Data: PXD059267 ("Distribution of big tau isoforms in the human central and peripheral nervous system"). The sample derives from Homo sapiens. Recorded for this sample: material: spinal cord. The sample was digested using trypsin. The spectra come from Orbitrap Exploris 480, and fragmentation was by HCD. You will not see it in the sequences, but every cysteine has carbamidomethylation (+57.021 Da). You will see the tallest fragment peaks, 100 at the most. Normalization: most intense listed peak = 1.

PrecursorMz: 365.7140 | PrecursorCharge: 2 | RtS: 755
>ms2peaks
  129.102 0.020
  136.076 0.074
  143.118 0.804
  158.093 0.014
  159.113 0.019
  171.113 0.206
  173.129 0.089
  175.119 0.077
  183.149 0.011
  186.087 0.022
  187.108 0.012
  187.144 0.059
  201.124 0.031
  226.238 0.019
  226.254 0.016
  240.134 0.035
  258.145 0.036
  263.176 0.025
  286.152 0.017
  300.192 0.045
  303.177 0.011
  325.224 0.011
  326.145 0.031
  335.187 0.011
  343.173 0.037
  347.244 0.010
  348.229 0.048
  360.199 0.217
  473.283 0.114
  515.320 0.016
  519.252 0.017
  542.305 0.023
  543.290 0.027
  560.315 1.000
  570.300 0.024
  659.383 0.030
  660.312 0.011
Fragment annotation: 175.119 y_1, 303.177 y_2, 360.199 y_3, 473.283 y_4, 560.315 y_5, 659.383 y_6, 171.113 b_2, 258.145 b_3, 158.093 y_1-NH3, 286.152 y_2-NH3, 343.173 y_3-NH3, 542.305 y_5-H2O, 543.290 y_5-NH3, 240.134 b_3-H2O, 143.118 a_2, 159.113 int VS-CO, 173.129 int SL-CO, 186.087 int GQ, 187.108 int VS, 201.124 int SL, 300.192 int VSL
Shortlist:
1) AVSLGQR (99%)
Modified residues: none | Elemental formula: C30H55N11O10 | Calculated monoisotopic mass: 729.4133 Da | Precursor mass error: +0.2 ppm | Share of listed intensity explained: 88% | Cleavages seen: 6 of 6 | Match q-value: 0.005 | Observed mass: 729.413 Da | Order not fixed by the main ion series: none